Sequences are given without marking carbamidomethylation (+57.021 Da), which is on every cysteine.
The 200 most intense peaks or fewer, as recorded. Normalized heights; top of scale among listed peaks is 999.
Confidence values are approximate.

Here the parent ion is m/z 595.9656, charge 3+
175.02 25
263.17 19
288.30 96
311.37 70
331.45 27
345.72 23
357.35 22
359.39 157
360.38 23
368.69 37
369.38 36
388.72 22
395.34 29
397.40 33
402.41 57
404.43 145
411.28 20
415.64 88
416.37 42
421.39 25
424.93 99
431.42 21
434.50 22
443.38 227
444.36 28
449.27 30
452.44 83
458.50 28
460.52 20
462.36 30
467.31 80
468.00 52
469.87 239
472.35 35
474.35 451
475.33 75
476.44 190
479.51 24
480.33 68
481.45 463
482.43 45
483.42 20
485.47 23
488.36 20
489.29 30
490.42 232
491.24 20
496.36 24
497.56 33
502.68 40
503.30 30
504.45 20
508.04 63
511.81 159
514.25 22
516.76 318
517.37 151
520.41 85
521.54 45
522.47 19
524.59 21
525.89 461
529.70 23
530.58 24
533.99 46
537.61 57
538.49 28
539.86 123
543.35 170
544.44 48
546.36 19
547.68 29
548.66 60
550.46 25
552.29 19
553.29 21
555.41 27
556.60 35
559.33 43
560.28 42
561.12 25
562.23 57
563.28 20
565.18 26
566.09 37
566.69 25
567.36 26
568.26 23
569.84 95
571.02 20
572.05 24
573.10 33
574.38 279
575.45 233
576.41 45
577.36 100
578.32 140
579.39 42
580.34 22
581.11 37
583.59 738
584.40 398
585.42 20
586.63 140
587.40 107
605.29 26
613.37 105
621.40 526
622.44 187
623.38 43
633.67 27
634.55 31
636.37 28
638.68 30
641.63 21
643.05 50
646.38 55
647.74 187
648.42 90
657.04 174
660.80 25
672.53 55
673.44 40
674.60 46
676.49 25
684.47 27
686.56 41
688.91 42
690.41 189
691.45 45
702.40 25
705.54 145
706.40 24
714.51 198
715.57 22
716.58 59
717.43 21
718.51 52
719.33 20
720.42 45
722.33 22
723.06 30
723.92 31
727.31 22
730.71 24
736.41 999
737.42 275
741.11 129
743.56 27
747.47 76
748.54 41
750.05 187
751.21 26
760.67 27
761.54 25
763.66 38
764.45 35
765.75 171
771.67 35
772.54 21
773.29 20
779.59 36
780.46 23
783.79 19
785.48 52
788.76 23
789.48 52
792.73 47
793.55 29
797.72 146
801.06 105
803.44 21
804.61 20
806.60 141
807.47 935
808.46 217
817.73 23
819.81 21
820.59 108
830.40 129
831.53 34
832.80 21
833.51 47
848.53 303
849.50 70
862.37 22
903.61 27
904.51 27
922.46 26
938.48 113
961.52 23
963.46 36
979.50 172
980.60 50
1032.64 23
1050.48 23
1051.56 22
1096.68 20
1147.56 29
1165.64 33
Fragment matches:
y2: 288.30
b3: 357.35
y3: 359.39
y3 isotope: 360.38
y7 2+: 404.43
b8 2+: 424.93
y8 2+: 469.87
y4: 474.35
y4 isotope: 475.33
b9-H2O 2+: 481.45
b9 2+: 490.42
b10-H2O 2+: 516.76
y9 2+: 520.41
b10 2+: 525.89
y10-H2O 2+: 539.86
b5: 543.35
b5 isotope: 544.44
b11-H2O 2+: 574.38
b11 2+: 583.59
y11-H2O 2+: 613.37
y5: 621.40
b12 2+: 657.04
b6: 690.41
b6 isotope: 691.45
b13-H2O 2+: 705.54
b13 2+: 714.51
y6: 736.41
y6 isotope: 737.42
b14-H2O 2+: 741.11
b7: 747.47
b7 isotope: 748.54
b14 2+: 750.05
b15 2+: 806.60
y7: 807.47
y7 isotope: 808.46
b8: 848.53
b8 isotope: 849.50
y8: 938.48
b9: 979.50
b9 isotope: 980.60
b11: 1165.64
Assignment: KIDSVFGTMADFDALR
Confidence: near certain
Not ruled out: none
Elemental formula: C79H124N20O25S
Theoretical neutral mass: 1784.8767 Da
Share of listed intensity explained: 55%
Cleavages seen: 12 of 15
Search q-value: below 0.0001
Protein match: Neutral and basic amino acid transport protein rBAT (CGI_10016534, K1Q253)
Location: 176-191
Taxon: Magallana gigas
Observed mass: 1784.875 Da
Residues the ladder does not order: K1-D3, S4-V5

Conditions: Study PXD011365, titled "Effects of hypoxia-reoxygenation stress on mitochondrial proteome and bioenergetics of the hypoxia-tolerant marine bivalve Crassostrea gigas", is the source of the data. The sample under study is from Magallana gigas. Conditions of this sample: material: gill mitochondria; extract: phosphoprotein-enriched mitochondrial proteins. The peptides result from digestion with trypsin. Fragmentation type: CID. Expect fragment mass errors of up to 0.5 m/z.